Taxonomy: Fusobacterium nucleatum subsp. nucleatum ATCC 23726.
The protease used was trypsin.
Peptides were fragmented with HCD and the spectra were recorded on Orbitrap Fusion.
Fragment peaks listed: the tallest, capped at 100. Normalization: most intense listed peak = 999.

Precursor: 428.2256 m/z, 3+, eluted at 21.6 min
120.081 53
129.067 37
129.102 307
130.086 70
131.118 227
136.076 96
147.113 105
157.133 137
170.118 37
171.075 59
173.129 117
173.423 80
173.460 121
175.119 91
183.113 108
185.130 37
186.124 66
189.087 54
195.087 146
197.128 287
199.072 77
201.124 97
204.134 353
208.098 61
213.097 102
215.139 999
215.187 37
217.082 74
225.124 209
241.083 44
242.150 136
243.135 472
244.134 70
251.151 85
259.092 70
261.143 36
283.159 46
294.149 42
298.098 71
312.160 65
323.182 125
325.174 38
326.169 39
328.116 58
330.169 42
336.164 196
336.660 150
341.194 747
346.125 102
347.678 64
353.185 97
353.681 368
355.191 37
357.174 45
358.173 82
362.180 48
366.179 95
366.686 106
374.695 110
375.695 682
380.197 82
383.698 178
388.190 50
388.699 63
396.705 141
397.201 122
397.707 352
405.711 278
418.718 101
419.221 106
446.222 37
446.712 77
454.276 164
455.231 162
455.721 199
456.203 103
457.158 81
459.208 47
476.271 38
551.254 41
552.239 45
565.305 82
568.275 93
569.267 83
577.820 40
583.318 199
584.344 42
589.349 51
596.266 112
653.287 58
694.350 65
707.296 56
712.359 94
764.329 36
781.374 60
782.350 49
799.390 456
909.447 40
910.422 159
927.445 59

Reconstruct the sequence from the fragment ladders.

The precursor m/z of 428.2256 at charge 3+ translates to a neutral mass of 1281.655 Da.

y ladder, read from the C-terminal end, beginning with water plus a proton (19.018):
y1 147.113: +128.095 = K
y2 204.134: +57.021 = G
y3 341.194: +137.060 = H
y4 454.276: +113.082 = L/I
y5 583.318: +129.042 = E
y6 712.359: +129.041 = E
y7 799.390: +87.031 = S
y8 927.445: +128.055 = Q
MH+ exceeds the last y ion by 355.22, corresponding to residues left unassigned

What the steps support is {355.22}QSEELHGK; they leave the rest open. Read L as L or I.

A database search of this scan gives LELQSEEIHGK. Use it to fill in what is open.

LEL weighs 355.211, for the gap of 355.22.
The peptide's calculated mass is 1281.656 Da.

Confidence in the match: almost certain
Peaks accounted for: 215.139 -> a(2) | 341.194 -> y(3) | 243.135 -> b(2) | 799.390 -> y(7) | 204.134 -> y(2) | 129.102 -> y(1)-H2O | 225.124 -> b(2)-H2O | 583.318 -> y(5) | 455.721 -> y(8)-NH3(2+) | 454.276 -> y(4) | 455.231 -> y(8)-H2O(2+) | 910.422 -> y(8)-NH3 | 323.182 -> y(3)-H2O | 147.113 -> y(1) | 346.125 -> internal-SEE | 712.359 -> y(6) | 565.305 -> y(5)-H2O | 130.086 -> y(1)-NH3 | 186.124 -> y(2)-H2O | 694.350 -> y(6)-H2O | 347.678 -> y(6)-H2O(2+) | 781.374 -> y(7)-H2O | 927.445 -> y(8) | 459.208 -> internal-SEEI | 283.159 -> y(5)-H2O(2+) | 909.447 -> y(8)-H2O